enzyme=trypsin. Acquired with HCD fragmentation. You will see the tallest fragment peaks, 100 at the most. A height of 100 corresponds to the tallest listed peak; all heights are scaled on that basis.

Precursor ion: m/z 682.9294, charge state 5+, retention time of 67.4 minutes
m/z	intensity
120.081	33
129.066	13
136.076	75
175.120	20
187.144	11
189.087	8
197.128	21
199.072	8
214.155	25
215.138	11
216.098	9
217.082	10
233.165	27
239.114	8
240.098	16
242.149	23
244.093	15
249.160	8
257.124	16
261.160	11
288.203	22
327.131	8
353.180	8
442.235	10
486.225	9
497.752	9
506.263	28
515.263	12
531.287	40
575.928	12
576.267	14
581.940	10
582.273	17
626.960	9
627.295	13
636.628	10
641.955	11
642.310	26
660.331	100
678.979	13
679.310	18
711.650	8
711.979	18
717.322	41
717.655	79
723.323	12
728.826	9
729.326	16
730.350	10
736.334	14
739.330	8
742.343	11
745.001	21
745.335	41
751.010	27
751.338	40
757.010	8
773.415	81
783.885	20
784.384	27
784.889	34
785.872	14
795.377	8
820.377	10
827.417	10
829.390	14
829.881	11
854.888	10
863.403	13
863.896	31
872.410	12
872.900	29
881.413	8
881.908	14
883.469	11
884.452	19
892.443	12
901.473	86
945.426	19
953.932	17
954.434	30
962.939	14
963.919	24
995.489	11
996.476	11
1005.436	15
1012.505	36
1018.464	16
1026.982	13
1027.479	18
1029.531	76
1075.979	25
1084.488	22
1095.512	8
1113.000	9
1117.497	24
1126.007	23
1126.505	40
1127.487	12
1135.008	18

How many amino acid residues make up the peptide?
28 residues long.

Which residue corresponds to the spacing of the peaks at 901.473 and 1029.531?
Measured gap 128.058 versus residue mass 128.059: a match to glutamine (Q).

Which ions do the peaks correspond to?
- 175.120: y1
- 288.203: y2
- 531.287: y4
- 660.331: y5
- 773.415: y6
- 901.473: y7
- 1029.531: y8
- 515.263: y8++
- 730.350: y18+++
- 242.149: b2
- 881.413: b15++
- 962.939: b16++
- 1026.982: b17++
- 1084.488: b18++
- 723.323: b18+++
- 1135.008: b19++
- 757.010: b19+++
- 883.469: y7-H2O
- 884.452: y7-NH3
- 442.235: y7-H2O++
- 1012.505: y8-NH3
- 506.263: y8-H2O++
- 728.826: b12-H2O++
- 729.326: b12-NH3++
- 785.872: b13-NH3++
- 829.390: b14-NH3++
- 872.410: b15-H2O++
- 872.900: b15-NH3++
- 953.932: b16-H2O++
- 1018.464: b17-NH3++
- 1075.979: b18-NH3++
- 1126.007: b19-H2O++
- 1126.505: b19-NH3++
- 214.155: a2
- 187.144: internal TI-CO
- 189.087: internal DT-CO
- 197.128: internal TI-H2O
- 199.072: internal DT-H2O
- 215.138: internal TI
- 216.098: internal QD-CO
- 217.082: internal DT
- 244.093: internal QD
- 257.124: internal QQ
- 136.076: Y immonium
- 881.908: b15++ 13C
- 954.434: b16-H2O++ 13C
- 1027.479: b17++ 13C

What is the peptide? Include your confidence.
{"QLSDIEERHNHDLSSYQDTIQQLENELR": 0.99}